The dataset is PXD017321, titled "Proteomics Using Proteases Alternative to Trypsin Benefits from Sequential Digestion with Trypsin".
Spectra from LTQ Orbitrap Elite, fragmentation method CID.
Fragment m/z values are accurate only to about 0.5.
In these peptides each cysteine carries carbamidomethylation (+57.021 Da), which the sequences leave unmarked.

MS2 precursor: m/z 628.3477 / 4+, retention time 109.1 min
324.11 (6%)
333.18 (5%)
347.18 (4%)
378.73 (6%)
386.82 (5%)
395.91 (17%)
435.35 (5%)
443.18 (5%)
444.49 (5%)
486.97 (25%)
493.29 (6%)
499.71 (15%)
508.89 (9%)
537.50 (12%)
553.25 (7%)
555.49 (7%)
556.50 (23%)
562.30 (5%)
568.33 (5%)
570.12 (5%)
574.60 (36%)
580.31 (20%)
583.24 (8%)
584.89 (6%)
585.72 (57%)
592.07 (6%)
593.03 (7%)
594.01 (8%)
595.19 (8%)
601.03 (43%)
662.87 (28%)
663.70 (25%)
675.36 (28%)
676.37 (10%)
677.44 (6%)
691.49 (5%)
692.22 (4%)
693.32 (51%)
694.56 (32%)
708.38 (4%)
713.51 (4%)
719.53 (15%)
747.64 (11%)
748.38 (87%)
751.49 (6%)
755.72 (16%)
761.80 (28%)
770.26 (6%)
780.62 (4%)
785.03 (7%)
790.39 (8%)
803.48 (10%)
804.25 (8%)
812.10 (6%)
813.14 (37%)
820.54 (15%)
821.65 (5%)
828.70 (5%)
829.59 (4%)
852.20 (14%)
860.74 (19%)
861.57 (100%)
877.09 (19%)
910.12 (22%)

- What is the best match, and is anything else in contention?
  1. DILHTLPPEGLTLIFVETKRM[Oxidation]A [0.99]

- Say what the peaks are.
  y6 at 751.49, y11++ at 662.87, y12++ at 719.53, y15+++ at 574.60, y20+++ at 761.80, b5 at 580.31, b6 at 693.32, b7 at 790.39, b7++ at 395.91, b9++ at 508.89, b10++ at 537.50, b11++ at 594.01, y15-H2O++ at 852.20, b5-H2O at 562.30, b6-H2O at 675.36, y13++ or b14-H2O++ at 748.38, b6-H2O isotope at 676.37

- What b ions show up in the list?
  b5, b6, b7, b9, b10 and b11.

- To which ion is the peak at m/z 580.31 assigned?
  mz=580.31; ion=b5; description=the first 5 residues (DILHT), charge 1+